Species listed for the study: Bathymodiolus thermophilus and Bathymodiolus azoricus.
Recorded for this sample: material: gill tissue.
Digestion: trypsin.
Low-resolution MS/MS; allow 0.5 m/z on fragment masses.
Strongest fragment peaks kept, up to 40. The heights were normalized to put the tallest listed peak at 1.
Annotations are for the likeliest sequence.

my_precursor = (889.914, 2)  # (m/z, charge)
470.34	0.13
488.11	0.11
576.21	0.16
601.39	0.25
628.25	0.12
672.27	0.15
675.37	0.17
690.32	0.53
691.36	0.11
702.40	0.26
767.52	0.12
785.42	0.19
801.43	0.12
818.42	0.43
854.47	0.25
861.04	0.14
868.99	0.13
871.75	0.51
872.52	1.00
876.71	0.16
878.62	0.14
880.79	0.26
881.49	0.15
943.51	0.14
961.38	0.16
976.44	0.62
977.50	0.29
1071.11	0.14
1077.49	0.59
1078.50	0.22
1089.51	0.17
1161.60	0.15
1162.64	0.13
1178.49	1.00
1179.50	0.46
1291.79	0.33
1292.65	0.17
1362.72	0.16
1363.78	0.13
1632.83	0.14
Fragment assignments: b5-H2O = 470.34; b5 = 488.11; y5 = 576.21; b6 = 601.39; y6-H2O = 672.27; y6 = 690.32; y6 isotope = 691.36; b7 = 702.40; b8-H2O = 785.42; y7-NH3 = 801.43; y7 = 818.42; b9-H2O = 872.52; precursor-H2O++ = 880.79; b10-H2O = 943.51; b10 = 961.38; y9 = 976.44; y9 isotope = 977.50; y10 = 1077.49; y10 isotope = 1078.50; b11 = 1089.51; y11-NH3 = 1161.60; y11-NH3 isotope = 1162.64; y11 = 1178.49; y11 isotope = 1179.50; y12 = 1291.79; y12 isotope = 1292.65; y13 = 1362.72; y13 isotope = 1363.78; b16 = 1632.83
Peptide: GMDIAITTSAQNNEDAK
Probability: 0.99
Other candidates: none found
PTMs: none
Elemental formula: C71H119N21O30S
Calculated monoisotopic mass: 1777.8152 Da
Bond coverage: 9 of 16
Observed mass: 1777.813 Da
Residues the ladder does not order: G1-I4, S9-A10, N13-A16